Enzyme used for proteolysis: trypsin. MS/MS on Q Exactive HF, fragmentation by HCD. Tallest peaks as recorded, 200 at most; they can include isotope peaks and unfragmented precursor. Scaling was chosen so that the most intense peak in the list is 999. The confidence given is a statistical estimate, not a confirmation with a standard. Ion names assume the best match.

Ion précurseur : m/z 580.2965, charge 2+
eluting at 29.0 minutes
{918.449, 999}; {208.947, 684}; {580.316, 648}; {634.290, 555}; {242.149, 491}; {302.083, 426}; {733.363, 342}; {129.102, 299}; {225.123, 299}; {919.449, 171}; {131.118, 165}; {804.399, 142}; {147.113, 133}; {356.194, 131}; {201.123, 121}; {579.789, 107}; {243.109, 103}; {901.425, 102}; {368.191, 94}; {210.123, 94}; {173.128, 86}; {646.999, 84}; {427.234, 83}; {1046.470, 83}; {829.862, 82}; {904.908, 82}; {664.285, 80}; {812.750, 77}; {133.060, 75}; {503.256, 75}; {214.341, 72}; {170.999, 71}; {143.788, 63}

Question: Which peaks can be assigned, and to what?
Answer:
147.113 y1
503.256 y4
634.290 y5
733.363 y6
804.399 y7
918.449 y8
242.149 b2
356.194 b3
427.234 b4
129.102 y1-H2O
901.425 y8-NH3
225.123 b2-NH3
243.109 int QN
919.449 y8 13C

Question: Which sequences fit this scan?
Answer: IQNAVMNNQK, secure

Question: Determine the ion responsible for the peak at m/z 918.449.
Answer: Assignment for m/z 918.449: y8, i.e. the last 8 residues (NAVMNNQK), charge 1+.

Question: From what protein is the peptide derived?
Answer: Single-stranded-DNA-specific exonuclease RecJ (BSQ49_07760, A0A3Q8CYV0, Liquorilactobacillus hordei), residues 74 to 83.